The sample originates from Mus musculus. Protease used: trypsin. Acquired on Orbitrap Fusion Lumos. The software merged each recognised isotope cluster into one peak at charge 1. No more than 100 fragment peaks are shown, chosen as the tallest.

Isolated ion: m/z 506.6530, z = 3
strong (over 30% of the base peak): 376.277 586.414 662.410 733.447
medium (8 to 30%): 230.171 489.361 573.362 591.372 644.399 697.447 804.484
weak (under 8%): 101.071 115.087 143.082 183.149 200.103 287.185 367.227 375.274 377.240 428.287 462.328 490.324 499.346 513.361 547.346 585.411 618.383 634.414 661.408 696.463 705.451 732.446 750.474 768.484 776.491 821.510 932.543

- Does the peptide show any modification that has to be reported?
  Yes, specifically a TMT 6/10/11-plex tag on the N-terminus and a TMT 6/10/11-plex tag on K10.

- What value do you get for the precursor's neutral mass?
  Neutral mass = 3 × (m/z − 1.00728) = 1516.937 Da.

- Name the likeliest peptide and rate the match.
  [+229.1629]-FLTAAAQPLK[+229.1629] - high

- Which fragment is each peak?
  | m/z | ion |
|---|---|
| 586.414 | y3 |
| 733.447 | b5 |
| 662.410 | b4 |
| 376.277 | y1 |
| 804.484 | b6 |
| 489.361 | y2 |
| 591.372 | b3 |
| 644.399 | b4-H2O |
| 697.447 | y4-NH3 |
| 573.362 | b3-H2O |
| 230.171 | tag ion |
| 932.543 | b7 |
| 490.324 | b2 |
| 377.240 | b1 |
| 705.451 | a5 |
| 696.463 | y4-H2O |
| 634.414 | a4 |
| 101.071 | immonium Q |
| 200.103 | internal-AQ |
| 143.082 | internal-AA |
| 776.491 | a6 |
| 768.484 | y5-NH3 |
| 462.328 | a2 |
| 115.087 | internal-AA-CO |